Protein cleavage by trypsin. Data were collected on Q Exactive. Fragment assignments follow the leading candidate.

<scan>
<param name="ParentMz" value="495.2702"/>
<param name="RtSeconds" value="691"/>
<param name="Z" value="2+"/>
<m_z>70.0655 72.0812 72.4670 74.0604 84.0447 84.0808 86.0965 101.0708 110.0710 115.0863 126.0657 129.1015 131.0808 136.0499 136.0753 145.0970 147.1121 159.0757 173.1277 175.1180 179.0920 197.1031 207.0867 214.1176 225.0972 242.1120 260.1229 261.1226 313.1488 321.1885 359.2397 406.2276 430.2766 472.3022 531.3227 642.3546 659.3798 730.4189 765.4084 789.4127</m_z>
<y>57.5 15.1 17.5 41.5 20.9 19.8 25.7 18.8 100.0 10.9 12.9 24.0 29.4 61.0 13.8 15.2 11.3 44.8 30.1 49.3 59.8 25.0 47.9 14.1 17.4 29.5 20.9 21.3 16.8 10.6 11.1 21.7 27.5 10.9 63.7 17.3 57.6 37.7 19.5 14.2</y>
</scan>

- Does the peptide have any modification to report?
  None.

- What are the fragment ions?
  - 175.1180: y1
- 359.2397: y3
- 430.2766: y4
- 531.3227: y5
- 659.3798: y6
- 730.4189: y7
- 159.0757: b2
- 260.1229: b3
- 642.3546: y6-NH3
- 321.1885: y6-H2O++
- 242.1120: b3-H2O
- 313.1488: b4-H2O
- 74.0604: a1
- 131.0808: a2
- 84.0447: Imm-Q-NH3
- 86.0965: Imm-L/I
- 101.0708: Imm-Q

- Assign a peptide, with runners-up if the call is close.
  TGTAQTAALR
Estimated confidence: very strong

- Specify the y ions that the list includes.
  y1, y3, y4, y5, y6 and y7.

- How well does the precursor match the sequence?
  Calculation gives m/z 495.2724, hence an error of -4.4 ppm.